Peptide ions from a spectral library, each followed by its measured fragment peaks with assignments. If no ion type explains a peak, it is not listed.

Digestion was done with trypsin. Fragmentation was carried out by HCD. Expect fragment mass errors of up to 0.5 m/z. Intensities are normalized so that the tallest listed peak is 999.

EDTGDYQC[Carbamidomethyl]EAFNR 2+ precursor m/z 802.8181
136.12	379	immonium Y
175.09	340	y1
217.09	186	a2
227.05	184	b2-H2O
245.07	165	b2
272.14	198	y2-NH3
289.17	257	y2
328.20	192	b3-H2O
436.26	338	y3
500.26	116	b5-H2O
507.34	329	y4
618.38	114	y5-H2O
636.41	459	y5
637.33	114	y5 iso1
796.48	999	y6
797.46	367	y6 iso1
906.50	153	y7-H2O
907.48	403	y7-NH3
908.48	113	y7-NH3 iso1
924.57	705	y7
925.52	294	y7 iso1
1087.58	383	y8
1088.59	189	y8 iso1
1202.66	235	y9
1203.65	145	y9 iso1
1259.65	359	y10
1260.62	222	y10 iso1
1360.82	125	y11
Confidence in the match: secure, 99%